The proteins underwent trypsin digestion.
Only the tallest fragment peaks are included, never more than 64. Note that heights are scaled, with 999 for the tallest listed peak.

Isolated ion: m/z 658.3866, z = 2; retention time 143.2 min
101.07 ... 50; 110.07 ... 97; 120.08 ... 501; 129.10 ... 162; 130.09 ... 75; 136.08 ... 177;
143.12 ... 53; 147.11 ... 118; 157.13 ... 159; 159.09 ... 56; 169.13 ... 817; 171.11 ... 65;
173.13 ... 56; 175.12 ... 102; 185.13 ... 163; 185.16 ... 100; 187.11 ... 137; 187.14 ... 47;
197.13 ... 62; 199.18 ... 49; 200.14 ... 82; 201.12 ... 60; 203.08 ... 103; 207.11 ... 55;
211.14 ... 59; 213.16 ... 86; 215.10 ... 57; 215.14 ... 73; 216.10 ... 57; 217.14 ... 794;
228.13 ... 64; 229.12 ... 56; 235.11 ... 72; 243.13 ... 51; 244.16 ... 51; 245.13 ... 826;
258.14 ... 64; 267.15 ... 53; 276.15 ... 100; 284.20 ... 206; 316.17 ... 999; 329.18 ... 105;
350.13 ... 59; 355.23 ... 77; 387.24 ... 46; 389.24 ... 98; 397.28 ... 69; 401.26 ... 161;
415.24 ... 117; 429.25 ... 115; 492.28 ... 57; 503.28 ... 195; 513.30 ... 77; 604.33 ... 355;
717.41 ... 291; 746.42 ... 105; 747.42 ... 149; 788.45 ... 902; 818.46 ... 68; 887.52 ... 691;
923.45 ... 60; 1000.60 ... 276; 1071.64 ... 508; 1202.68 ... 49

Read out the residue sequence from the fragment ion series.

The neutral mass is 1314.759 Da for the 2+ precursor at m/z 658.3866.

y series, C-terminal end first, starting from the mass of water plus a proton (19.018):
y1 147.11: +128.09 = K
y2 276.15: +129.04 = E
y3 389.24: +113.09 = L/I
y4 503.28: +114.04 = N
y5 604.33: +101.05 = T
y6 717.41: +113.08 = L/I
y7 788.45: +71.04 = A
y8 887.52: +99.07 = V
y9 1000.60: +113.08 = L/I
y10 1071.64: +71.04 = A
y11 1202.68: +131.04 = M
Final y -> MH+: 113.09 = L/I

Series: b; read from: N-terminus; start: a proton (1.007):
b2 245.13: +244.12 = a mass that would fit F + P, or L/I + M
b3 316.17: +71.04 = A
b4 429.25: +113.08 = L/I

matched_peptide = LMALVALTNLEK; calculated_mass = 1314.758 Da. Caveat: nothing in these steps tells L from I.

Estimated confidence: 0.99
Assigned peaks:
129.10,y1-H2O
130.09,y1-NH3
143.12,internal VA-CO
147.11,y1
157.13,internal AL-CO
171.11,internal VA
185.13,internal AL
185.16,internal LV-CO
187.14,internal LT-CO
197.13,internal LT-H2O
200.14,internal NL-CO
203.08,internal MA
213.16,internal LV
215.14,internal LT
216.10,internal TN
217.14,a2
228.13,internal NL
243.13,internal LE
245.13,b2
258.14,y2-H2O
276.15,y2
284.20,internal ALV
316.17,b3
329.18,internal LTN
355.23,internal ALVA
389.24,y3
397.28,internal LVAL
401.26,a4
415.24,internal MALV
429.25,b4
503.28,y4
604.33,y5
717.41,y6
788.45,y7
887.52,y8
1000.60,y9
1071.64,y10
1202.68,y11